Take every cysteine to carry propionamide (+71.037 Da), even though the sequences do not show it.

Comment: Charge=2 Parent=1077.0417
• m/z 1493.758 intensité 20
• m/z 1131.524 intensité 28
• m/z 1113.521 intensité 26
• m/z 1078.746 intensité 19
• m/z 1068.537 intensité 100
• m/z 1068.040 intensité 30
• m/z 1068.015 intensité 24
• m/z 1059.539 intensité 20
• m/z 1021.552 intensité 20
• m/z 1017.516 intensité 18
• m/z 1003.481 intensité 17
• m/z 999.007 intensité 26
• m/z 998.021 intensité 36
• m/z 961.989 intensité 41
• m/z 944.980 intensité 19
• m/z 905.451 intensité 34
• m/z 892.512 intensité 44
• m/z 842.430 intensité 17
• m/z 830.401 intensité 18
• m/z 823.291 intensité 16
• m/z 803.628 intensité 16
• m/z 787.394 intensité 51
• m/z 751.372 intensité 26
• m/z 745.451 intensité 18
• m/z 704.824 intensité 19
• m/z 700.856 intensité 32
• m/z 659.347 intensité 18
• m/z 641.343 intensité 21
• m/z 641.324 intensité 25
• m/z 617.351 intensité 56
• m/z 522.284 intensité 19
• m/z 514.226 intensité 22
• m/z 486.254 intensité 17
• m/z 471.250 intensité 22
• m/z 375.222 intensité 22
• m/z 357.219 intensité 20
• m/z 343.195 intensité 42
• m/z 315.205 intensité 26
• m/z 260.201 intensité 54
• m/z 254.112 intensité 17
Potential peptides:
1. SAALQSTQSQEEFKLEDLK selected as M+1, 0.90
PTMs: none; Elemental formula: C92H150N24O35; Bond coverage: 12 of 18; Taxon: Homo sapiens; Observed mass: 2152.069 Da (M+1 peak)
Assignments: y2 at 260.20 | y3 at 375.22 | y5 at 617.35 | y6 at 745.45 | y7 at 892.51 | y8 at 1021.55 | y12 at 1493.76 | y15++ at 905.45 | y16++ at 961.99 | b4 at 343.20 | b5 at 471.25 | b7 at 659.35 | b8 at 787.39 | b11 at 1131.52 | b18++ at 1003.48 | y3-H2O at 357.22 | y4-H2O at 486.25 | b7-H2O at 641.32 | b11-H2O at 1113.52 | a4 at 315.21 | prec-NH3++ at 1068.04 | prec-NH3++ M+1 at 1068.54

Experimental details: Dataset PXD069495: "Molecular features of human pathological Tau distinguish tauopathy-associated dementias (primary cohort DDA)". Species of origin: Homo sapiens. Recorded for this sample: material: cerebral cortex; clinical group: Alzheimer disease; extract: sarkosyl-insoluble fraction. The proteins had been digested by trypsin. The spectra were recorded on timsTOF Pro.